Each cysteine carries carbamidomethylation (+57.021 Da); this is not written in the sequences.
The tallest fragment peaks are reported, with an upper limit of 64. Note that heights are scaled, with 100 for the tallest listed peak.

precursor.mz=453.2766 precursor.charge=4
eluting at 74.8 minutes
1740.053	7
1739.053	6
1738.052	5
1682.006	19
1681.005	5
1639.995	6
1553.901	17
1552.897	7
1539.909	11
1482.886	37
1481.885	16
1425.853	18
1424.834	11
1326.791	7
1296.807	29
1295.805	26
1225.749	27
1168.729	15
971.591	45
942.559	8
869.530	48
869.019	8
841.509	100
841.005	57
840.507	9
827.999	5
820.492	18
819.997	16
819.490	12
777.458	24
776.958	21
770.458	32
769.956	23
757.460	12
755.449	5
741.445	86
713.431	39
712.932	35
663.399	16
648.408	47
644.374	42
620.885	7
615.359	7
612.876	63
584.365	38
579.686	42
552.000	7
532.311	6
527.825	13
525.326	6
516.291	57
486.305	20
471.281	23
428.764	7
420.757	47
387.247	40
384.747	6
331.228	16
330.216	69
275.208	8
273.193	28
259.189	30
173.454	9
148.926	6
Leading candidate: GVVGGVTGIITKPVEGAKK
Confidence: 99%
Mods: none
Formula: C81H144N22O24
Calculated mass: 1809.0724 Da
Share of listed intensity explained: 89%
Bond coverage: 16 of 18
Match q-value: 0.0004
Organism: Mus musculus
Measured neutral mass: 1809.077 Da
Order taken from the database: G5-V6, K12-P13
Peak annotations: 259.189 z2 | 273.193 c3 | 275.208 y2 | 330.216 c4 | 387.247 z4 | 420.757 z8^2 | 471.281 z9^2 | 486.305 c6 | 516.291 z5 | 527.825 z10^2 | 532.311 y5 | 579.686 z18^3 | 584.365 z11^2 | 612.876 z12^2 | 615.359 z6 | 644.374 c8 | 648.408 c14^2 | 663.399 z13^2 | 712.932 c15^2 | 713.431 c15^2 isotope | 741.445 c16^2 | 757.460 c9 | 769.956 z16^2 | 770.458 z16^2 isotope | 776.958 c17^2 | 777.458 c17^2 isotope | 819.490 z17^2 | 819.997 z17^2 isotope | 820.492 z17^2 2nd isotope | 840.507 z8 | 841.005 c18^2 | 841.509 c18^2 isotope | 869.019 z18^2 | 869.530 c10-H | 942.559 z9+H | 971.591 c11 | 1168.729 z11+H | 1225.749 z12+H | 1295.805 c14 | 1296.807 c14 isotope | 1482.886 z15+H | 1539.909 z16+H | 1552.897 c17 | 1681.005 c18 | 1738.052 z18+H | 1739.053 z18+H isotope | 1740.053 z18+H 2nd isotope

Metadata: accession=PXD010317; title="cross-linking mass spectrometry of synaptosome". The origin of the sample is Mus musculus. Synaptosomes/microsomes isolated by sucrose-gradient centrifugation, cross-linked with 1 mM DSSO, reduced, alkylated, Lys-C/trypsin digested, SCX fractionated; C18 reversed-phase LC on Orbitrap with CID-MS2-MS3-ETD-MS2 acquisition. Digested with trypsin. The spectra come from LTQ Orbitrap Elite, and fragmentation was by ETD.